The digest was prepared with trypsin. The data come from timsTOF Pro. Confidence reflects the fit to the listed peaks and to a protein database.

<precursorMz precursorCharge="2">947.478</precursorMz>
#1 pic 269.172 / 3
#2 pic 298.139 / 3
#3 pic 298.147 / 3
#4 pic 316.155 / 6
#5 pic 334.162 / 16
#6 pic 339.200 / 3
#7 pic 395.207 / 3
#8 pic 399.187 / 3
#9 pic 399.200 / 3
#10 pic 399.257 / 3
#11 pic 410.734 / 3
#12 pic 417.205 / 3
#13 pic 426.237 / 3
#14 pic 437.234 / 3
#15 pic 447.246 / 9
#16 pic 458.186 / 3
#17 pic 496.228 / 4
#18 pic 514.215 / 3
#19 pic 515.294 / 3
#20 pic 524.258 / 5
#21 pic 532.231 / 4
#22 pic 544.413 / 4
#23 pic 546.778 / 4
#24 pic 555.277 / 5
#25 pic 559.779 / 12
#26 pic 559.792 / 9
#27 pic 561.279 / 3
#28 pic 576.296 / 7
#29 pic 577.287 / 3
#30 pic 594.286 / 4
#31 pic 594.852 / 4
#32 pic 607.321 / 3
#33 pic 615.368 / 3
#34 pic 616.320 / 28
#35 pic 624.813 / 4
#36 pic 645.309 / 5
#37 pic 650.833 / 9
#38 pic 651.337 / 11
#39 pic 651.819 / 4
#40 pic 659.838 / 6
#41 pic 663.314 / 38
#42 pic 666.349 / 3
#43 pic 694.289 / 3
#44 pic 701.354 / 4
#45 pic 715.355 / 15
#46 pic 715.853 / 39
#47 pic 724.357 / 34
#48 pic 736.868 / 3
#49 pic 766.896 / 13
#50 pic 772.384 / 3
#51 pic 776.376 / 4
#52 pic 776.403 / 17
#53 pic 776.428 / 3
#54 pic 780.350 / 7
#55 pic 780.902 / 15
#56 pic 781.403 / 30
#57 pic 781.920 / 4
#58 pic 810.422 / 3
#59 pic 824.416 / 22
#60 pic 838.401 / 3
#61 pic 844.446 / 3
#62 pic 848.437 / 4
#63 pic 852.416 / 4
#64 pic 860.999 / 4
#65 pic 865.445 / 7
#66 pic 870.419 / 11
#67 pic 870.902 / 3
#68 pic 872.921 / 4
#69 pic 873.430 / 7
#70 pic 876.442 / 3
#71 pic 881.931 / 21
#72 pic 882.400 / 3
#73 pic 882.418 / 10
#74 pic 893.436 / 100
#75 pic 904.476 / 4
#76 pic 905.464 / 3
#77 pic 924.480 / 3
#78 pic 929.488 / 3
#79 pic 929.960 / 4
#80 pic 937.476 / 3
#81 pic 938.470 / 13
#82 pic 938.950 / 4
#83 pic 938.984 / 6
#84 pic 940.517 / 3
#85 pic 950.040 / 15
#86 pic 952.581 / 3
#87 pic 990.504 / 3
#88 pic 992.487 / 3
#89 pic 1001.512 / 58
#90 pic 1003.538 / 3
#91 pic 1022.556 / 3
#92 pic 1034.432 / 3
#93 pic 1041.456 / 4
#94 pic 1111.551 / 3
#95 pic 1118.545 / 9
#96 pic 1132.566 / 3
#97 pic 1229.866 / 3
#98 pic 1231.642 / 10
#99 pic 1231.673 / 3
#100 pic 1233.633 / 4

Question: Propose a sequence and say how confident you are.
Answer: AVEHLDDLPGALSELSDL 99%

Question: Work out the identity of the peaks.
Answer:
m/z 316.155: y3-H2O
m/z 334.162: y3
m/z 426.237: internal PGALS
m/z 447.246: y4
m/z 524.258: b10++
m/z 555.277: internal PGALSE
m/z 559.779: b11++
m/z 576.296: y5
m/z 607.321: b12-H2O++
m/z 616.320: b12++
m/z 645.309: y6-H2O
m/z 650.833: b13-H2O++
m/z 651.337: b13-H2O++ 13C
m/z 659.838: b13++
m/z 663.314: y6
m/z 715.355: b14-H2O++
m/z 724.357: b14++
m/z 776.403: y7
m/z 780.350: b7
m/z 780.902: b15++
m/z 824.416: b16++
m/z 865.445: a8
m/z 872.921: b17-H2O++
m/z 873.430: b17-H2O++ 13C
m/z 881.931: b17++
m/z 893.436: b8
m/z 904.476: y9
m/z 938.470: precursor-H2O++
m/z 938.950: precursor-NH3++
m/z 990.504: b9
m/z 1001.512: y10
m/z 1118.545: b11
m/z 1231.642: b12

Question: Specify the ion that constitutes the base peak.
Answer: The annotation at m/z 893.436 is b8, which stands for the first 8 residues (AVEHLDDL), charge 1+.